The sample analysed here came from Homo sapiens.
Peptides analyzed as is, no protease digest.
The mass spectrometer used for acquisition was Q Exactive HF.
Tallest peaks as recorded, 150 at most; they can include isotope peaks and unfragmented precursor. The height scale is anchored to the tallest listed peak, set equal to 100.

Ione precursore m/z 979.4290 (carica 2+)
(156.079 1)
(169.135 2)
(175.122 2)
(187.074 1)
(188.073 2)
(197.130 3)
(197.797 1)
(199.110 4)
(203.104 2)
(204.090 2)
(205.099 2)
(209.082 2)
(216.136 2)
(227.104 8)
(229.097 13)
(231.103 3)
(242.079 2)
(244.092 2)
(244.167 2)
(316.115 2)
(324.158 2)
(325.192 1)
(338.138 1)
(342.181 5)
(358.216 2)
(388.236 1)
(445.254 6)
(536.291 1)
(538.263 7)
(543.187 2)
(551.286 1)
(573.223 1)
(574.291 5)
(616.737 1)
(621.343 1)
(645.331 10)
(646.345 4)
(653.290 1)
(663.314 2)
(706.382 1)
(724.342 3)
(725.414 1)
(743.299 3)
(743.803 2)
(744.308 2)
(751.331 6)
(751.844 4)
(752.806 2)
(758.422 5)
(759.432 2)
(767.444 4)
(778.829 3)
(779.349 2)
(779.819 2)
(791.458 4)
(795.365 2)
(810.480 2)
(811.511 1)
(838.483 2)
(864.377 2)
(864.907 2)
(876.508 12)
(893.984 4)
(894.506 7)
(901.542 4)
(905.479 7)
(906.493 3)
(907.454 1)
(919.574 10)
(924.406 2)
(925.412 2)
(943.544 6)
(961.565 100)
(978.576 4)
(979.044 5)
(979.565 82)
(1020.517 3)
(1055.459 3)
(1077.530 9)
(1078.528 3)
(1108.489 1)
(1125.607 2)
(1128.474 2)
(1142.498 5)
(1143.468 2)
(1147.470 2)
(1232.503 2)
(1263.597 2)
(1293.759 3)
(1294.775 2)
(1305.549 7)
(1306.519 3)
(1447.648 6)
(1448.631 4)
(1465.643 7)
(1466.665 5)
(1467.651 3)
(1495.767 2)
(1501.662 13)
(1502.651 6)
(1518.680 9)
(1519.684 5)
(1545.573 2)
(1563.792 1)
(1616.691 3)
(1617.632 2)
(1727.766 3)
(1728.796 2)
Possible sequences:
  TEPEPVYSMEAADYREA: fairly high, 90%
PTMs: none | Formula: C84H124N20O32S | Calculated monoisotopic mass: 1956.8411 Da | Matched intensity: 10% | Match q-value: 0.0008 | Source protein: Src substrate cortactin (CTTN, Q14247) | Residues: 440-456 | Taxon: Homo sapiens | Precursor neutral mass: 1956.843 Da | Order not fixed by the main ion series: T1-E2, P3-E4, P5-Y7, Y14-A17
Peak assignments: 538.263 = y(4) | 653.290 = y(5) | 795.365 = y(7) | 924.406 = y(8) | 1055.459 = y(9) | 1142.498 = y(10) | 1501.662 = y(13) | 751.331 = y(13) 2+ | 1727.766 = y(15) | 864.377 = y(15) 2+ | 1305.549 = b(12) | 203.104 = a(2) | 925.412 = y(8) 13C